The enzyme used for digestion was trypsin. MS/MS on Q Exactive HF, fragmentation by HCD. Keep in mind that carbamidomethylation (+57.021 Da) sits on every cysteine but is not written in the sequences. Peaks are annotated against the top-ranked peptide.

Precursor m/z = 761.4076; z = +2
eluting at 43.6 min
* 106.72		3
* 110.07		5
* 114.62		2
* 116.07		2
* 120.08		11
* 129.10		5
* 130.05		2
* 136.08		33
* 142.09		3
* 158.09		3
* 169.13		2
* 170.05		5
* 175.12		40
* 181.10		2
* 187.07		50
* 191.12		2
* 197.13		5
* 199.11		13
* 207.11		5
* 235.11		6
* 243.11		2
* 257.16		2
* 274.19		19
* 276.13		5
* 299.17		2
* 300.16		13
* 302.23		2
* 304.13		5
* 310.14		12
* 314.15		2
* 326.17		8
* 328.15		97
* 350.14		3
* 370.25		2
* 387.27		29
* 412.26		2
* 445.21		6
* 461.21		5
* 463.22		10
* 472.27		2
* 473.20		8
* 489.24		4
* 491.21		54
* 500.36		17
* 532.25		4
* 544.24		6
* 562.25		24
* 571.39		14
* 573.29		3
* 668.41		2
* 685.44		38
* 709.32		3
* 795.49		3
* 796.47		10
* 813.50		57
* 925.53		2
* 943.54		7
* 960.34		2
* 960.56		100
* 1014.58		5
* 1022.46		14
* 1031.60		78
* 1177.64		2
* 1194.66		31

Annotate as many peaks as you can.
120.08: Imm-F; 136.08: Imm-Y; 142.09: b1; 158.09: y1-17; 175.12: y1; 181.10: b2-18; 187.07: GE internal; 199.11: b2; 207.11: YA-28 internal; 235.11: YA internal; 243.11: QN internal; 257.16: y2-17; 274.19: y2; 276.13: FQ internal; 299.17: NAL internal; 300.16: a3; 310.14: b3-18; 314.15: QNA internal; 328.15: b3; 350.14: GEY internal; 370.25: y3-17; 387.27: y3; 412.26: NALL internal; 461.21: AFQN internal; 463.22: a4; 472.27: y8-17^2; 473.20: b4-18; 491.21: b4; 500.36: y4; 544.24: b5-18; 562.25: b5; 571.39: y5; 668.41: y6-17; 685.44: y6; 709.32: b6; 796.47: y7-17; 813.50: y7; 943.54: y8-17; 960.56: y8; 1014.58: y9-17; 1022.46: b9; 1031.60: y9; 1177.64: y10-17; 1194.66: y10

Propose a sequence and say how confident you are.
[Formyl]-LGEYAFQNALLVR
Confidence: fairly high
Competing matches: none

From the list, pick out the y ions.
y1, y2, y3, y4, y5, y6, y7, y8, y9 and y10.